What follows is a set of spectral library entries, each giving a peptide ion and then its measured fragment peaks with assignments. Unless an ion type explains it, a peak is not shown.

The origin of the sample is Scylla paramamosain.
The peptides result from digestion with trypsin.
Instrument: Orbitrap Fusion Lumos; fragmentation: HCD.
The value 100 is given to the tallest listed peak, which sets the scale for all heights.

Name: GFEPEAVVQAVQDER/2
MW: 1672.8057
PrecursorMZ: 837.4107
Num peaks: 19
102.055 22 imm(E)
120.081 77 imm(F)
158.092 14 y1-NH3
175.119 71 y1
177.102 80 a2
205.097 24 b2
298.140 93 PEA internal
299.171 22 VQA internal
304.161 100 y2
397.207 25 PEAV internal
646.314 14 y5
717.351 26 y6
828.385 13 y7-NH3
845.410 29 y7
944.479 51 y8
945.481 51 y8 13C
1043.548 17 y9
1114.586 17 y10
1340.676 13 y12
Confidence in the match: high

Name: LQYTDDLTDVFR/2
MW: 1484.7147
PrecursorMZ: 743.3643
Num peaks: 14
120.081 100 imm(F)
136.076 48 imm(Y)
158.092 11 y1-NH3
175.119 58 y1
225.123 14 b2-NH3
242.150 26 b2
322.187 12 y2
421.256 33 y3
637.329 9 y5
750.413 30 y6
865.441 23 y7
980.466 15 y8
1081.515 25 y9
1244.579 37 y10
Confidence in the match: high

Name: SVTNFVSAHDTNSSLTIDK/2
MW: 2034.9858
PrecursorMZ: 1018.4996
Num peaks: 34
110.071 64 imm(H)
120.081 34 imm(F)
129.102 45 y1-H2O
130.086 28 y1-NH3
147.113 37 y1
159.113 100 a2
187.108 60 b2
187.144 21 LT-CO internal
198.087 19 TN-H2O internal
201.123 12 VT internal
209.103 10 AH internal
215.139 13 LT internal
216.098 69 TN internal
234.124 21 NF-CO internal
244.129 14 y2-H2O
253.093 41 HD internal
262.118 19 NF internal
262.140 72 y2
270.145 27 b3-H2O
278.125 12 SAH-H2O internal
288.155 22 b3
296.135 17 SAH internal
324.130 14 AHD internal
354.140 10 HDT internal
363.166 33 TNF internal
375.224 18 y3
384.188 20 b4-H2O
402.199 12 b4
411.163 27 SAHD internal
468.186 14 HDTN internal
476.271 19 y4
531.256 12 b5-H2O
549.266 27 b5
1230.596 11 y11
Confidence in the match: high

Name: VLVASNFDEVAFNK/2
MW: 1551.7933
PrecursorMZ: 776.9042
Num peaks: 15
120.081 66 imm(F)
129.102 39 y1-H2O
130.086 8 y1-NH3
147.113 12 y1
185.165 100 a2
213.160 84 b2
244.129 13 y2-NH3
261.156 23 y2
312.228 8 b3
344.146 11 DEV internal
392.145 10 FDE internal
408.224 19 y3
479.261 24 y4
578.331 8 y5
822.399 7 y7
Confidence in the match: high